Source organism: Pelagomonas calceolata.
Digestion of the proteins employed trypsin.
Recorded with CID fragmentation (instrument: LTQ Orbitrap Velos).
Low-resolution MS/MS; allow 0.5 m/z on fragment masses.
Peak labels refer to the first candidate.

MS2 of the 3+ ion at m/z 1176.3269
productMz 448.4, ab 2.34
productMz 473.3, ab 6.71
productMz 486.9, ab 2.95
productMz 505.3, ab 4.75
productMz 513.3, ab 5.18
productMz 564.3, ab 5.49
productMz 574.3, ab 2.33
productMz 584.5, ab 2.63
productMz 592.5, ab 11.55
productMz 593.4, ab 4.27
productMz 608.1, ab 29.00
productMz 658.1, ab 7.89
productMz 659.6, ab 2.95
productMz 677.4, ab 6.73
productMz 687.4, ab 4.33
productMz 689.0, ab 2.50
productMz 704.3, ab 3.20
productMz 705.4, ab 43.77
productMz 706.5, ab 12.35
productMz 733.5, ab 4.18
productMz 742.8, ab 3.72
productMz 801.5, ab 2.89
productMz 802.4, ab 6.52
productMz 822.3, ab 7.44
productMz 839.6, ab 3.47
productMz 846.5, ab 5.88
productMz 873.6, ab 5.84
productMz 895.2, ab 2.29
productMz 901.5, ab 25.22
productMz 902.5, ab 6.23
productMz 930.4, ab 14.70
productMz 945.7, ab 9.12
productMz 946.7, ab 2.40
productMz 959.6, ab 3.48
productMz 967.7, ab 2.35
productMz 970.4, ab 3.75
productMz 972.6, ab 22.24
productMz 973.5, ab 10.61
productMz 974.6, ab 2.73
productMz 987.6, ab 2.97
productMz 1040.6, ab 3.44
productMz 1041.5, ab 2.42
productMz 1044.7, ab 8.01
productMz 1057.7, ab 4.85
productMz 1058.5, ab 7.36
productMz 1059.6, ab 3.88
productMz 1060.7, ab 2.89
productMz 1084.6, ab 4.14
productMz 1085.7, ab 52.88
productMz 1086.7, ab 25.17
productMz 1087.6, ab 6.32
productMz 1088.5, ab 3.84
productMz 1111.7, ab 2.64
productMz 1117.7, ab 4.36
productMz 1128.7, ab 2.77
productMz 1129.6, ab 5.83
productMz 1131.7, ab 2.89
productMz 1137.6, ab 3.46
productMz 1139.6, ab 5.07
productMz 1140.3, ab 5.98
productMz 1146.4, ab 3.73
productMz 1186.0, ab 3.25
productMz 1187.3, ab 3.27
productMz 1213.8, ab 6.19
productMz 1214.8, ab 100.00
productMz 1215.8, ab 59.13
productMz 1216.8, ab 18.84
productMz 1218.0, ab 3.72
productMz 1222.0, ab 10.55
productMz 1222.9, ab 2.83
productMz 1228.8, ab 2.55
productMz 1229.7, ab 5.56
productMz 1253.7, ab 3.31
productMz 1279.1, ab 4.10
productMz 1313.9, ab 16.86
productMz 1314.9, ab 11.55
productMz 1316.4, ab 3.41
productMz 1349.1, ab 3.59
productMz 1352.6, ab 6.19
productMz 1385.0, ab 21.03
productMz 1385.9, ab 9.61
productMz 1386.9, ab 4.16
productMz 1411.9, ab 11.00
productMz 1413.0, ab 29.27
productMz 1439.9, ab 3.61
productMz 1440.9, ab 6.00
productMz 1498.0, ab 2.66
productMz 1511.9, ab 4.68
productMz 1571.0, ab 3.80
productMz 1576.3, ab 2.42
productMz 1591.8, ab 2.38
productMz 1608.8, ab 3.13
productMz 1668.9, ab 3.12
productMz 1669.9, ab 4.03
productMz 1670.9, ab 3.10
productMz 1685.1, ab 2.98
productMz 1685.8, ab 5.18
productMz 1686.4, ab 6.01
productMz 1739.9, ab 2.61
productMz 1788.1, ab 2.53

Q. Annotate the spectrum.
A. 733.5 -> y2 +K[+229.1629]K[+229.1629] | 846.5 -> y3 +L | 945.7 -> y4 +V | 1117.7 -> y6 +GD | 1214.8 -> y7 +P | 608.1 -> y7²⁺ | 1313.9 -> y8 +V | 1385.0 -> y9 +A | 1571.0 -> y11 +SV | 1788.1 -> y13 +GC[+57.0215] | 930.4 -> y14²⁺ +A | 987.6 -> y15²⁺ +D | 1044.7 -> y17²⁺ +GG | 1137.6 -> y18²⁺ +W | 1222.0 -> y20²⁺ +AP | 1511.9 -> y26²⁺ | 448.4 -> b2 +[+229.1629]-AF | 505.3 -> b3 +G | 592.5 -> b4 +S | 705.4 -> b5 +L | 802.4 -> b6 +P | 901.5 -> b7 +V | 972.6 -> b8 +A | 1085.7 -> b9 +L | 1253.7 -> b11 +AP | 1439.9 -> b12 +W | 1668.9 -> b15 +GGD | 1739.9 -> b16 +A | 1576.3 -> b28²⁺ | 574.3 -> b4-H2O | 687.4 -> b5-H2O | 1411.9 -> y24²⁺ or a12 | 593.4 -> b4 isotope | 706.5 -> b5 isotope | 902.5 -> b7 isotope | 946.7 -> y4 isotope | 973.5 -> b8 isotope | 1086.7 -> b9 isotope | 1215.8 -> y7 isotope | 1314.9 -> y8 isotope | 1385.9 -> y9 isotope | 1669.9 -> b15 isotope

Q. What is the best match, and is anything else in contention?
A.
- [+229.1629]-AFGSLPVALAPWGGDAGC[+57.0215]SVAVPGDVLK[+229.1629]K[+229.1629] (very high)

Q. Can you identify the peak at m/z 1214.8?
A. m/z 1214.8 corresponds to y7, i.e. the last 7 residues (PGDVLKK), charge 1+.